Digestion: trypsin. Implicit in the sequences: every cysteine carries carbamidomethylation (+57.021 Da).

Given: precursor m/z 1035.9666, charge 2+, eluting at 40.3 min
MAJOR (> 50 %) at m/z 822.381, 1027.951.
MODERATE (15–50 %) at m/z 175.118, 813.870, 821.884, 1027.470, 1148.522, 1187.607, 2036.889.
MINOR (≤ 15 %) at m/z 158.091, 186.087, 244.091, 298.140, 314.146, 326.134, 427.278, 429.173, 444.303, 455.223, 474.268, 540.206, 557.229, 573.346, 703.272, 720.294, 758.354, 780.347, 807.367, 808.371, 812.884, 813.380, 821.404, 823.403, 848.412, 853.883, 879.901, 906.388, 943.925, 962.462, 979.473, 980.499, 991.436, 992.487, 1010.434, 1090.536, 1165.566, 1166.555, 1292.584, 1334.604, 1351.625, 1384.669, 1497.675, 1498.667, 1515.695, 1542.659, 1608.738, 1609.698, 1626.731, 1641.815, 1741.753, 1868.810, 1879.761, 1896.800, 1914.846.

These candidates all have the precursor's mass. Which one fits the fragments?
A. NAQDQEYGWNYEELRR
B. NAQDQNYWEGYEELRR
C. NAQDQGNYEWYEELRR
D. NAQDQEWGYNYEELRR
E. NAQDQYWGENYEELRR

Answer: E
Counting the matched b and y ions gives 10 for A, 9 for B, 9 for C, 9 for D and 12 for E.

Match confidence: very strong
Peak assignments: a2 (158.091) | y1 (175.118) | b2 (186.087) | b3 (314.146) | y3-17 (427.278) | b4 (429.173) | y3 (444.303) | b5-17 (540.206) | b5 (557.229) | y4 (573.346) | b6-17 (703.272) | b6 (720.294) | y12-18(2+) (812.884) | y12-17(2+) (813.380) | y12(2+) (821.884) | y7-17 (962.462) | y8-18 (1090.536) | y9-17 (1148.522) | y9 (1165.566) | y10-17 (1334.604) | y10 (1351.625) | y11-17 (1497.675) | y14-17 (1868.810) | b15 (1896.800)